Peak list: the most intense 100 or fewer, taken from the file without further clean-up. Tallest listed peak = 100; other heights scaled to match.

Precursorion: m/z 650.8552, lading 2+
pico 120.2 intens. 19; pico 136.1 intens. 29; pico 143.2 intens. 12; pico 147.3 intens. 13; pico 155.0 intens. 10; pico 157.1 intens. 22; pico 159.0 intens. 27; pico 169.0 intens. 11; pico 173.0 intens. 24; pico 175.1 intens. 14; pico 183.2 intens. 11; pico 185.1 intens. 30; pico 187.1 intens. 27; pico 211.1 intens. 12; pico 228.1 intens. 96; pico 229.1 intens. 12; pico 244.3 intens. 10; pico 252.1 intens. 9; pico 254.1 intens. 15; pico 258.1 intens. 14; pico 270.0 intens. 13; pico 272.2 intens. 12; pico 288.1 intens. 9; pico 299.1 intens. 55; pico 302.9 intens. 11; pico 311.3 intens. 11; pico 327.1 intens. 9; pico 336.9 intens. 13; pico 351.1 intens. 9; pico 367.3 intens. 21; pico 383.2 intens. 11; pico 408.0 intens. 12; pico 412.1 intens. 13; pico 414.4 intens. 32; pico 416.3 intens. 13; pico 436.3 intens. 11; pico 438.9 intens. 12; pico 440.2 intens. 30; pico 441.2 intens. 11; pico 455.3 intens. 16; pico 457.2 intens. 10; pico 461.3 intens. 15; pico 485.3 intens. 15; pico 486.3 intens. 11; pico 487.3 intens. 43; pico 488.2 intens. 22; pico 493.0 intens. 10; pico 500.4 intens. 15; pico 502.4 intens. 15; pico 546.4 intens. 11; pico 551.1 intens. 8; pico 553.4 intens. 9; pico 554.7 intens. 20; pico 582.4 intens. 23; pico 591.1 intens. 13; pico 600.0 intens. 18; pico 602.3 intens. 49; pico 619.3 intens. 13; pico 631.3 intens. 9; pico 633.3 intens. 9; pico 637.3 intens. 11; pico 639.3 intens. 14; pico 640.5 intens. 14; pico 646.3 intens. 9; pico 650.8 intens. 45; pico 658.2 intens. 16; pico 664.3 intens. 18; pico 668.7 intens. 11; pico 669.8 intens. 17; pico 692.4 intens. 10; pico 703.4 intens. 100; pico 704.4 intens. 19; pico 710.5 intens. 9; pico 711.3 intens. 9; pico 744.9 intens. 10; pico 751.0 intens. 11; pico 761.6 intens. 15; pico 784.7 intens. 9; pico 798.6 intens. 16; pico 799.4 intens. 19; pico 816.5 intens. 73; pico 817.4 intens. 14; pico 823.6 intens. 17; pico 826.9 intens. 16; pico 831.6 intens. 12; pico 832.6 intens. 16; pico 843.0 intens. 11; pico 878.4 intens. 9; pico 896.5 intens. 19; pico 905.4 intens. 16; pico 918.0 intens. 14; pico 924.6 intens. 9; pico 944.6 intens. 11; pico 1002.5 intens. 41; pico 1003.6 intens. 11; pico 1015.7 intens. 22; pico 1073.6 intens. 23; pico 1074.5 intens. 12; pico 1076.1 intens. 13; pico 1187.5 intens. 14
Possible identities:
#1 INAWLTDALQR, secure
Theoretical neutral mass: 1299.6935 Da
Precursor mass error: +1.8 ppm
Matched intensity: 35%
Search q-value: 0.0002
Measured neutral mass: 1299.696 Da
Peaks accounted for:
- 703.4: y6
- 228.1: b2
- 816.5: y7
- 299.1: b3
- 602.3: y5
- 487.3: y4
- 1002.5: y8
- 159.0: Imm-W
- 1073.6: y9
- 704.4: y6 13C
- 799.4: y7-NH3
- 485.3: b4
- 817.4: y7 13C
- 175.1: y1
- 1187.5: y10
- 416.3: y3
- 1074.5: y9 13C
- 211.1: b2-NH3
- 1003.6: y8 13C

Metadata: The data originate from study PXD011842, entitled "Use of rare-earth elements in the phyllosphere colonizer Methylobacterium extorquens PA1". Sample origin: Methylorubrum extorquens PA1. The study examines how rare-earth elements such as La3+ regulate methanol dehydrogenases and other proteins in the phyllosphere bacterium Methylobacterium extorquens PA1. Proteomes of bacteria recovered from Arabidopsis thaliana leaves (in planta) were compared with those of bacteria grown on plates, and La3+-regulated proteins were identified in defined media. Recorded for this sample: strain: PA1; material: bacterial cells. Digestion: trypsin. Peptides were fragmented with HCD and the spectra were recorded on Orbitrap Fusion. Expect fragment mass errors of up to 0.5 m/z.